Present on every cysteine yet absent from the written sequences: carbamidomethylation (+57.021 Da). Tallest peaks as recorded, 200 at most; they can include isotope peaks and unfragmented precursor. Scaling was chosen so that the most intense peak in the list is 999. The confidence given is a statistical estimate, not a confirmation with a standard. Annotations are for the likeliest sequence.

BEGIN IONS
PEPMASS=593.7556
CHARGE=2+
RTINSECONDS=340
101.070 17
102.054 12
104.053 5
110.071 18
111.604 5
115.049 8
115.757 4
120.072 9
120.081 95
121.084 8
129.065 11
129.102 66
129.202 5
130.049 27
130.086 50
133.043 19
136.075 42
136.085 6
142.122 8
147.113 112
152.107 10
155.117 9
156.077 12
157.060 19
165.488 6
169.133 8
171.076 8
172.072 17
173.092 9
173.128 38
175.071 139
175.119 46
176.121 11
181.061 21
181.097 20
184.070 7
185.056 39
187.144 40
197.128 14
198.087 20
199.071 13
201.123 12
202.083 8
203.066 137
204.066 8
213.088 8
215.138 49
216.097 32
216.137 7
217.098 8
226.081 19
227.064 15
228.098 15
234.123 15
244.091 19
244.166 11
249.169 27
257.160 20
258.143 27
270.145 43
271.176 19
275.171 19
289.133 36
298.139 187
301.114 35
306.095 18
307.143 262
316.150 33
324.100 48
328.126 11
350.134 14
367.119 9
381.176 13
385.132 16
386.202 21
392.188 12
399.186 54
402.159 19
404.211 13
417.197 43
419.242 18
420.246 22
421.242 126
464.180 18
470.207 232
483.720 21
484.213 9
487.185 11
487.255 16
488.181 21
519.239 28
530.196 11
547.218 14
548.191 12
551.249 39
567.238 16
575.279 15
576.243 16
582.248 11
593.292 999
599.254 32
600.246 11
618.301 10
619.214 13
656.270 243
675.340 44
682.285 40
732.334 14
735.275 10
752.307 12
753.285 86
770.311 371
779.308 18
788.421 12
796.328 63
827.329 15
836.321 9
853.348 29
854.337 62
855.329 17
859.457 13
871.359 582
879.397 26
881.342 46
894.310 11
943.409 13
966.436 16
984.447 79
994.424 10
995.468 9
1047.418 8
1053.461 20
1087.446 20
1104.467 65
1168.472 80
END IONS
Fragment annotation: 102.054 (immonium E), 129.102 (y(1)-H2O), 130.086 (y(1)-NH3), 133.043 (immonium C(cam)), 136.075 (immonium Y), 147.113 (y(1)), 172.072 (internal NG), 173.128 (internal SL-CO), 175.071 (a(2)), 185.056 (b(2)-H2O), 187.144 (internal LT-CO), 197.128 (internal LT-H2O), 198.087 (internal TN-H2O), 201.123 (internal SL), 203.066 (b(2)), 215.138 (internal LT), 216.097 (internal TN), 217.098 (internal TN isotope), 289.133 (y(2)-H2O), 298.139 (b(3)-H2O), 301.114 (internal NGE), 307.143 (y(2)), 316.150 (b(3)), 324.100 (internal YC), 350.134 (internal GEY), 386.202 (internal LTNG), 399.186 (b(4)-H2O), 402.159 (internal TNGE), 417.197 (b(4)), 464.180 (internal NGEY), 470.207 (y(3)), 483.720 (y(8)-H2O(2+)), 484.213 (y(8)-NH3(2+)), 599.254 (y(4)), 656.270 (y(5)), 752.307 (y(6)-H2O), 753.285 (y(6)-NH3), 770.311 (y(6)), 853.348 (y(7)-H2O), 854.337 (y(7)-NH3), 871.359 (y(7)), 966.436 (y(8)-H2O), 984.447 (y(8)), 1053.461 (y(9)-H2O)
Call: DSLTNGEYCK (99%)
Explained intensity: 55%
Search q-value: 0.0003
Residues whose order the peaks leave open: D1-S2

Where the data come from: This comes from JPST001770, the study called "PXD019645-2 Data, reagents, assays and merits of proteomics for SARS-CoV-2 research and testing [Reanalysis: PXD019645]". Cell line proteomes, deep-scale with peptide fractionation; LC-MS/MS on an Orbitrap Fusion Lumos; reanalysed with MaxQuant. enzyme=trypsin. Acquisition was done on Orbitrap Fusion Lumos.